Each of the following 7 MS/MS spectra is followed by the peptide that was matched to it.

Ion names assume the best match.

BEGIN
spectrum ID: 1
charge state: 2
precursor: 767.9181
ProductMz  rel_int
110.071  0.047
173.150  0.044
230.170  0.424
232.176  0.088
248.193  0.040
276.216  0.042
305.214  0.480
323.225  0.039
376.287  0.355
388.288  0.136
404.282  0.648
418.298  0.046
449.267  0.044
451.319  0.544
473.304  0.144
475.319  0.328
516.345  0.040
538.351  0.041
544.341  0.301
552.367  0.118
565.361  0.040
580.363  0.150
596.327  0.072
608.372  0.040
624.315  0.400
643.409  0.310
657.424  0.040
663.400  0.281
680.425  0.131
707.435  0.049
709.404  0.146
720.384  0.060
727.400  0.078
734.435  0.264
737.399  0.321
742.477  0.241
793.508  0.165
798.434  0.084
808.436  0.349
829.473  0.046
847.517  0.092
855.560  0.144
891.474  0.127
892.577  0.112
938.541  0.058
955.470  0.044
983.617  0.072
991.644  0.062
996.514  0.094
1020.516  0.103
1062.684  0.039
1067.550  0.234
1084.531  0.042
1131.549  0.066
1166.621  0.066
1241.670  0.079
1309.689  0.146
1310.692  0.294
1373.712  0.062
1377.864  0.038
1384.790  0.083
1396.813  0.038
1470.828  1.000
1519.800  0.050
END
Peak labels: y1 +K[+304.2071] = 451.319, y2 +E = 580.363, y3 +M[+15.9949] = 727.400, y4 +A = 798.434, y7 +AC[+45.9877]I = 1131.549, b1 +[+304.2071]-V = 404.282, b2 +A = 475.319, b3 +C[+45.9877] = 624.315, b4 +I = 737.399, b5 +A = 808.436, b6 +M[+15.9949] = 955.470, y3-CH4SO = 663.400, y4-CH4SO = 734.435, y5-CH4SO = 847.517, y6-CH4SO = 996.514, y7-CH4SO = 1067.550, b6-CH4SO = 891.474, b7-CH4SO = 1020.516, a1 = 376.287, a4 = 709.404, cleaved tag = 305.214
Peptide: [+304.2071]-VAC[+45.9877]IAM[+15.9949]EK[+304.2071], 0.90
Species: Mus musculus
Precursor neutral mass: 1533.822 Da

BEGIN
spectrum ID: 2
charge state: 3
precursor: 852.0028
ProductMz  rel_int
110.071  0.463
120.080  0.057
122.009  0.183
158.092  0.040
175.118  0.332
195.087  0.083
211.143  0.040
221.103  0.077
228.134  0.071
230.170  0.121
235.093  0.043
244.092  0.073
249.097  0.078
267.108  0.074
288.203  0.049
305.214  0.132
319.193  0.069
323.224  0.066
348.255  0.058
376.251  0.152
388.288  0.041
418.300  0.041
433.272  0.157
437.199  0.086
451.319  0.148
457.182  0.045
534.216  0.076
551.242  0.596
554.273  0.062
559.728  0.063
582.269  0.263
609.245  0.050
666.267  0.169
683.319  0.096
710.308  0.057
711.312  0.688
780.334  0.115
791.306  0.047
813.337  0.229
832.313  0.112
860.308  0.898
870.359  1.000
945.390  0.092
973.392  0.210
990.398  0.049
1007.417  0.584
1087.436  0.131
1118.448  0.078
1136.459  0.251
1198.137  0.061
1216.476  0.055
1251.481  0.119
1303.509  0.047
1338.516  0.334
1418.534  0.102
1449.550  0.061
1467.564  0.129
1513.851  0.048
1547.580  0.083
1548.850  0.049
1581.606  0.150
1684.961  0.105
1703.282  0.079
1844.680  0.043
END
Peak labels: y1 +R = 175.118, y2 +L = 288.203, y3 +C[+45.9877] = 437.199, y4 +N = 551.242, y5 +D = 666.267, y6 +F = 813.337, y7 +G = 870.359, y8 +H = 1007.417, y9 +E = 1136.459, y10 +D = 1251.481, y11 +S = 1338.516, y12 +E = 1467.564, y13 +N = 1581.606, y13^2+ = 791.306, b1 +[+304.2071]-A = 376.251, b2 +G = 433.272, b3 +C[+45.9877] = 582.269, b4 +E = 711.312, b5 +C[+45.9877] = 860.308, b6 +L = 973.392, b7 +N = 1087.436, b8 +E = 1216.476, b9 +S = 1303.509, b10 +D = 1418.534, b11 +E = 1547.580, y1-NH3 = 158.092, y4-NH3 = 534.216, y8-NH3 = 990.398, y9-H2O = 1118.448, y9-H2O^2+ = 559.728, y12-H2O = 1449.550, a1 = 348.255, a3 = 554.273, a4 = 683.319, a5 = 832.313, internal-HG = 195.087, internal-LN = 228.134, internal-NE = 244.092, internal-EH-H2O = 249.097, internal-EH = 267.108, internal-HGFD = 457.182, imm. H = 110.071, imm. F = 120.080, cleaved tag = 305.214
Peptide: [+304.2071]-AGC[+45.9877]EC[+45.9877]LNESDEHGFDNC[+45.9877]LR, 0.90
Species: Mus musculus
Precursor neutral mass: 2552.987 Da

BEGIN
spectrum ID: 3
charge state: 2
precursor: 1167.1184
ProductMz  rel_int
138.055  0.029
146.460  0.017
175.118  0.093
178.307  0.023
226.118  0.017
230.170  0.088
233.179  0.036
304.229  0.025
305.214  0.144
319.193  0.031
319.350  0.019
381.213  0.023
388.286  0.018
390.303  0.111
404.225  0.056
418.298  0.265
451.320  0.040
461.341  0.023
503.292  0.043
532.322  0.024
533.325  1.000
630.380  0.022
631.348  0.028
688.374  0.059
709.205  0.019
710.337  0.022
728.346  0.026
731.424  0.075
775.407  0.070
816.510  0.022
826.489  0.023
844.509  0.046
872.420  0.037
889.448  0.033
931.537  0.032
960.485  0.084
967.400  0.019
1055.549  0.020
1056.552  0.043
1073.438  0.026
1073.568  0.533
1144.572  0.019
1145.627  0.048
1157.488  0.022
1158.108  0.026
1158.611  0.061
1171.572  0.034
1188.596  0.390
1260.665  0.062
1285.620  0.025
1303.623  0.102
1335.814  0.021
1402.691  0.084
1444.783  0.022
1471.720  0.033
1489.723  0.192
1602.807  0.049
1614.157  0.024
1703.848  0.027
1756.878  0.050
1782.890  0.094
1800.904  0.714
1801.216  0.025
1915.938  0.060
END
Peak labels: y1 +R = 175.118, y4 +GTA = 404.225, y5 +V = 503.292, y6 +Q = 631.348, y7 +G = 688.374, y8 +S = 775.407, y9 +N = 889.448, y10 +A = 960.485, y11 +L = 1073.568, y12 +D = 1188.596, y13 +D = 1303.623, y14 +V = 1402.691, y15 +S = 1489.723, y16 +L = 1602.807, y17 +T = 1703.848, y18 +P = 1800.904, y19 +D = 1915.938, b1 +[TMTpro]-L = 418.298, b2 +D = 533.325, b3 +P = 630.380, b4 +T = 731.424, b5 +L = 844.509, b6 +S = 931.537, b8 +VD = 1145.627, b9 +D = 1260.665, b11 +LA = 1444.783, y9-NH3 = 872.420, y11-H2O = 1055.549, y11-NH3 = 1056.552, y12-NH3 = 1171.572, y13-H2O = 1285.620, y15-H2O = 1471.720, y18-H2O = 1782.890, a1 = 390.303, a5 = 816.510, precursor-H2O^2+ = 1158.108, precursor-NH3^2+ = 1158.611, cleaved tag = 305.214
Peptide: [TMTpro]-LDPTLSVDDLANSGQVGTAR, 0.99
Modified residues: a TMTpro tag on the N-terminus
Cleavages seen: 17 of 19
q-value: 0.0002
Species: Mus musculus
Precursor neutral mass: 2332.222 Da

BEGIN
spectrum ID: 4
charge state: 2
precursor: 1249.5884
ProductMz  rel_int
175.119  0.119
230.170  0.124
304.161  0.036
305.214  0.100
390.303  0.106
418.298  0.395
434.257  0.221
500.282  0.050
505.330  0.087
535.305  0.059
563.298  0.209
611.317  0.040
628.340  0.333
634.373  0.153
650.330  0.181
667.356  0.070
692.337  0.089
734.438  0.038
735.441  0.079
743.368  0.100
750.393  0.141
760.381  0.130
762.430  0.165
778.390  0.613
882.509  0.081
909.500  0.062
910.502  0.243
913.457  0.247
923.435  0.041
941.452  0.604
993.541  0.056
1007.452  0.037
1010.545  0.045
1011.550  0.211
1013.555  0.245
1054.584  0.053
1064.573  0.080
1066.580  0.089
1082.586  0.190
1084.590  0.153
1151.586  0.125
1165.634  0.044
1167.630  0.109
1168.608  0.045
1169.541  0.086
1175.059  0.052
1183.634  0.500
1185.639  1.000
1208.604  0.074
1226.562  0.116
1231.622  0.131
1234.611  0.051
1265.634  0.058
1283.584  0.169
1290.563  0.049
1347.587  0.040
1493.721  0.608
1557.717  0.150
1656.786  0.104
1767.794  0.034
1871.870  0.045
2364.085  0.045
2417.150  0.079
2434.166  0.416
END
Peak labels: y1 +R = 175.119, y2 +E = 304.161, y5 +QM[Oxidation]L = 692.337, y8 +AED = 1007.452, y11 +GPE = 1290.563, y12 +G = 1347.587, y14 +PL = 1557.717, b1 +[TMTpro]-E = 434.257, b2 +E = 563.298, b3 +S = 650.330, b4 +Q = 778.390, b5 +Y = 941.452, b7 +PL = 1151.586, b8 +G = 1208.604, b9 +G = 1265.634, y4-CH4SO = 500.282, y5-CH4SO = 628.340, y6-CH4SO = 743.368, y10-CH4SO = 1169.541, y11-CH4SO = 1226.562, y12-CH4SO = 1283.584, y14-CH4SO = 1493.721, y15-CH4SO = 1656.786, y17-CH4SO = 1871.870, b4-H2O = 760.381, b5-H2O = 923.435, a2 = 535.305, a4 = 750.393, a5 = 913.457, cleaved tag = 305.214
Peptide: [TMTpro]-EESQYPLGGPEAEDQM[Oxidation]LER, 0.99
Modified residues: a TMTpro tag on the N-terminus and oxidation on M16
Cleavages seen: 12 of 18
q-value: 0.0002
Species: Mus musculus
Precursor neutral mass: 2497.162 Da

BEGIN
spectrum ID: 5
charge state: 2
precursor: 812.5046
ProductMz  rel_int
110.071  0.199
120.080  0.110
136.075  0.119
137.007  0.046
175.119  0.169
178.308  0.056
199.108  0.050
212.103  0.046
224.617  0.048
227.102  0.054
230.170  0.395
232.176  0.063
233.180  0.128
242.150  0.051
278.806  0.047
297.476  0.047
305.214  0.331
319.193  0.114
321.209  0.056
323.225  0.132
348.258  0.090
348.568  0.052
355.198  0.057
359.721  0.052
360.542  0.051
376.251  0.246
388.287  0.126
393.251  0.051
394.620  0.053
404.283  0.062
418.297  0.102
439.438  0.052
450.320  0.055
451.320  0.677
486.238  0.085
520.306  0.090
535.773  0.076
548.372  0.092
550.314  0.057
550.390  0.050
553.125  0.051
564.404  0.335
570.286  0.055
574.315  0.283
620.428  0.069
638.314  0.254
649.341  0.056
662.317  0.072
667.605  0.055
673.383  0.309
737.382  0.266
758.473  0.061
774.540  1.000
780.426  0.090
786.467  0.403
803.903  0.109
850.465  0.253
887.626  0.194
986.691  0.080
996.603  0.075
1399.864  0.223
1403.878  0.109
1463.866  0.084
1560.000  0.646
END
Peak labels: y1 +K[TMTpro] = 451.320, y2 +L = 564.404, y4 +PI = 774.540, y5 +L = 887.626, y6 +V = 986.691, b1 +[TMTpro]-A = 376.251, b3 +M[Oxidation]D = 638.314, b4 +V = 737.382, b5 +L = 850.465, b3-CH4SO = 574.315, b4-CH4SO = 673.383, b5-CH4SO = 786.467, b7-CH4SO = 996.603, a1 = 348.258, cleaved tag = 305.214
Peptide: [TMTpro]-AM[Oxidation]DVLPILK[TMTpro], 0.99
Modified residues: a TMTpro tag on the N-terminus, oxidation on M2 and a TMTpro tag on K9
Cleavages seen: 6 of 8
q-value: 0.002
Species: Mus musculus
Precursor neutral mass: 1622.995 Da

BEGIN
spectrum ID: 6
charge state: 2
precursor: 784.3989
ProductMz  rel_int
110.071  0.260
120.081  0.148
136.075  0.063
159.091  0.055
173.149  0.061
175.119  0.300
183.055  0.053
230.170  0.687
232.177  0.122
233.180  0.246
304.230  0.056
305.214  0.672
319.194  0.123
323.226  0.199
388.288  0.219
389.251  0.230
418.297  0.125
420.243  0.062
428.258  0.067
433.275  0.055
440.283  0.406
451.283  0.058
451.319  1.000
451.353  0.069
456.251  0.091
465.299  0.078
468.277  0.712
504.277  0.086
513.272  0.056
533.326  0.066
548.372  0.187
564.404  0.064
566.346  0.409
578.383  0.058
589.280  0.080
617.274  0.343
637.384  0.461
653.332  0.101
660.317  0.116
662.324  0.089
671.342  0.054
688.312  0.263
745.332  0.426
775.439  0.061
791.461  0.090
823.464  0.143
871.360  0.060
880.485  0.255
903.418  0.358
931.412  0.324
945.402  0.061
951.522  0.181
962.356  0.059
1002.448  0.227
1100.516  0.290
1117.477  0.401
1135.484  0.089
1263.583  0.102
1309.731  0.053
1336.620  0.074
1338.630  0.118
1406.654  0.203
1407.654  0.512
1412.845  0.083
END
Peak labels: y1 +K[+304.2071] = 451.319, y2 +D = 566.346, y3 +A = 637.384, y4 +W = 823.464, y5 +G = 880.485, y6 +A = 951.522, y7 +C[+45.9877] = 1100.516, b1 +[+304.2071]-Y = 468.277, b2 +C[+45.9877] = 617.274, b3 +A = 688.312, b4 +G = 745.332, b5 +W = 931.412, b6 +A = 1002.448, b7 +D = 1117.477, a1 = 440.283, a2 = 589.280, a3 = 660.317, a5 = 903.418, imm. Y = 136.075, imm. W = 159.091, cleaved tag = 305.214
Peptide: [+304.2071]-YC[+45.9877]AGWADK[+304.2071], 0.90
Species: Mus musculus
Precursor neutral mass: 1566.783 Da

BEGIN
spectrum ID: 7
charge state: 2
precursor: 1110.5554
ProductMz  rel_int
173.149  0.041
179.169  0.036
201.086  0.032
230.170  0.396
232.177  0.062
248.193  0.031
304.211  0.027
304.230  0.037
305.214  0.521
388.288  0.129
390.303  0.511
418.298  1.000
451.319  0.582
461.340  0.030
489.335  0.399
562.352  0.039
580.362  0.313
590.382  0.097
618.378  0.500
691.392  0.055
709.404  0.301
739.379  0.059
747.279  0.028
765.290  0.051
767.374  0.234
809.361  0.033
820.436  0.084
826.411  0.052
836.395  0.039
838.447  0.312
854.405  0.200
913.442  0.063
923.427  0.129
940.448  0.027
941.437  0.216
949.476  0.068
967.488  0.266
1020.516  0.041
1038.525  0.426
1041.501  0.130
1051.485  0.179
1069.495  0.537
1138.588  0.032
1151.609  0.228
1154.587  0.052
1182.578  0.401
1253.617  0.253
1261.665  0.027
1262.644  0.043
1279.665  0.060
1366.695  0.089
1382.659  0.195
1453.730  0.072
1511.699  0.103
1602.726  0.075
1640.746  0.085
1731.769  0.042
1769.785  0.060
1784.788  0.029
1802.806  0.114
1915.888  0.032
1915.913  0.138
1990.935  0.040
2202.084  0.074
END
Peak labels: y1 +K[+304.2071] = 451.319, y2 +E = 580.362, y3 +E = 709.404, y4 +E = 838.447, y5 +E = 967.488, y6 +A = 1038.525, y7 +L = 1151.609, y8 +Q = 1279.665, y9 +S = 1366.695, y10 +S = 1453.730, y11 +C[+45.9877] = 1602.726, y12 +E = 1731.769, y13 +A = 1802.806, b1 +[+304.2071]-I = 418.298, b2 +A = 489.335, b3 +E = 618.378, b4 +C[+45.9877] = 767.374, b5 +S = 854.405, b6 +S = 941.437, b7 +Q = 1069.495, b8 +L = 1182.578, b9 +A = 1253.617, b10 +E = 1382.659, b11 +E = 1511.699, b12 +E = 1640.746, b13 +E = 1769.785, y2-H2O = 562.352, y3-H2O = 691.392, y4-H2O = 820.436, y5-H2O = 949.476, y6-H2O = 1020.516, y8-H2O = 1261.665, y8-NH3 = 1262.644, y13-H2O = 1784.788, b5-H2O = 836.395, b6-H2O = 923.427, b7-H2O = 1051.485, a1 = 390.303, a2 = 461.340, a3 = 590.382, a4 = 739.379, a5 = 826.411, a6 = 913.442, a7 = 1041.501, a8 = 1154.587, internal-AE = 201.086, cleaved tag = 305.214
Peptide: [+304.2071]-IAEC[+45.9877]SSQLAEEEEK[+304.2071], 0.90
Species: Mus musculus
Precursor neutral mass: 2219.096 Da

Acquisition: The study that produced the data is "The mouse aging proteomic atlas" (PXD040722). Organism: Mus musculus. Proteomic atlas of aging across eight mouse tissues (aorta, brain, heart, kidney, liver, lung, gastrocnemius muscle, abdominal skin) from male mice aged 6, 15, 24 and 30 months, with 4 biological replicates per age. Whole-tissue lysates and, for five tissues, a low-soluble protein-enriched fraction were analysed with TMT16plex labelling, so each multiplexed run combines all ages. Digested with trypsin. The data come from Orbitrap Fusion Lumos.